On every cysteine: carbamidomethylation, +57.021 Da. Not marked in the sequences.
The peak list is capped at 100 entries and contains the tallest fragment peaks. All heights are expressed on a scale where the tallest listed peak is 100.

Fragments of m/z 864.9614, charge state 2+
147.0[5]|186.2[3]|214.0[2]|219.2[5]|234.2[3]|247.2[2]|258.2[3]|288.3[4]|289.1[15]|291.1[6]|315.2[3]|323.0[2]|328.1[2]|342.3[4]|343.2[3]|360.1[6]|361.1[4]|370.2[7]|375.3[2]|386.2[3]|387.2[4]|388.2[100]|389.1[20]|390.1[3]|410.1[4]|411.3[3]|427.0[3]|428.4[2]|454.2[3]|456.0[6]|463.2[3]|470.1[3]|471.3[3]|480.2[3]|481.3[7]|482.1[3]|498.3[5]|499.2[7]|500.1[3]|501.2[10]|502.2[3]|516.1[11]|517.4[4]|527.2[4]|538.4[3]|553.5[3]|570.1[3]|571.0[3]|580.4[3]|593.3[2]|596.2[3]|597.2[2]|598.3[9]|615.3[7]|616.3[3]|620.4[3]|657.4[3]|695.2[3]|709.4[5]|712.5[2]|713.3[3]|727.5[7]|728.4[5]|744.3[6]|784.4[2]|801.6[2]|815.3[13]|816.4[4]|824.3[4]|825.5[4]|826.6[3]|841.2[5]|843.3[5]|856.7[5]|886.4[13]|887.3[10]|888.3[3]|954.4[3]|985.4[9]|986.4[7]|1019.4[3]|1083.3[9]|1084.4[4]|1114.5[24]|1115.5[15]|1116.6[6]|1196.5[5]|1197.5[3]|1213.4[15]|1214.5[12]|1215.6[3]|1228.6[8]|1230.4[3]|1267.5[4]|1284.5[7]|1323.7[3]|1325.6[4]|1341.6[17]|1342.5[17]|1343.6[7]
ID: SSNVGAVEVASNIIPGSK
Estimated confidence: near certain, 99%
Molecular formula: C73H125N21O27; Calculated monoisotopic mass: 1727.9054 Da; Share of listed intensity explained: 51%; Source protein: Penicillin-binding protein 1A (HMPREF0389_01514, D6GTS5); Taxon: Filifactor alocis; Measured neutral mass: 1727.908 Da; Order not fixed by the main ion series: S1-N3, V4-A6, S17-K18
Fragment assignments: y2 at 234.2, b3 at 289.1, y3 at 291.1, a4 at 360.1, y4 at 388.2, y4 iso1 at 389.1, b6-17 at 499.2, b6-17 iso1 at 500.1, y5 at 501.2, y5 iso1 at 502.2, b6 at 516.1, b7-17 or y12-18^2 at 598.3, b7 at 615.3, b7 iso1 at 616.3, y7 at 728.4, b8 at 744.3, y8 at 815.3, y8 iso1 at 816.4, b9 at 843.3, y9 at 886.4, y10 at 985.4, y11 at 1114.5, b12 at 1115.5, b12 iso1 at 1116.6, b13 at 1228.6, y14 or b14 at 1341.6

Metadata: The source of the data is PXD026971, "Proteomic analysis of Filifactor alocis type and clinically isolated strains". Sample from Filifactor alocis. The peptides come from proteins digested with trypsin. Acquisition details: instrument Orbitrap Fusion, fragmentation HCD. Fragment m/z values are accurate only to about 0.5.